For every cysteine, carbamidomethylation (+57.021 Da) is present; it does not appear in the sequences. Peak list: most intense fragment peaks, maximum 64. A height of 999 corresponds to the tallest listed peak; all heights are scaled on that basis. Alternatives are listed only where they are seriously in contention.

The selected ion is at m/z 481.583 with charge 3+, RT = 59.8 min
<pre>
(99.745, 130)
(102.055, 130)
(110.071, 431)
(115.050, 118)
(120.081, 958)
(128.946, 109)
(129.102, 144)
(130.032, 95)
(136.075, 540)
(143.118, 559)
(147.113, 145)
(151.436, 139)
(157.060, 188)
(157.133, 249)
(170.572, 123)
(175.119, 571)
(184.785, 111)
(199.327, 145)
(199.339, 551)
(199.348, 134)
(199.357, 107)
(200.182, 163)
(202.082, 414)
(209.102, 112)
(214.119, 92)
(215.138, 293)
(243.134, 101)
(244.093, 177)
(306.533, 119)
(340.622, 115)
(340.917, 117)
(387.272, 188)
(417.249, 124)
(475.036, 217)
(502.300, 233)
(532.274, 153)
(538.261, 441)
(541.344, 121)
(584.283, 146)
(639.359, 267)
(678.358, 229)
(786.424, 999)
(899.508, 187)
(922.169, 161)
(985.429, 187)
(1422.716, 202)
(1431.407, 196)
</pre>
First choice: SNVNEIFHDLVR
Match confidence: 0.99
Could also be: none
Modified residues: none | Intensity explained: 40% | Backbone bonds with an ion: 8 of 11 | Protein: small monomeric GTPase (G4VFV4) | Location: 151-162 | Protein's organism: Schistosoma mansoni | Residues whose order the peaks leave open: V3-E5, L10-V11
Matched peaks:
ion	m/z
y6	786.424
immonium F	120.081
y1	175.119
immonium H	110.071
b2	202.082
y5	639.359
y4	502.300
y11 2+	678.358
y3	387.272
y7	899.508
immonium E	102.055

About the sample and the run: The sample analysed here came from Schistosoma mansoni. Sample conditions: material: esophageal fragment of adult worm; time: adult, 45 days after mouse infection. Proteins were digested with trypsin. Data were collected on Q Exactive HF.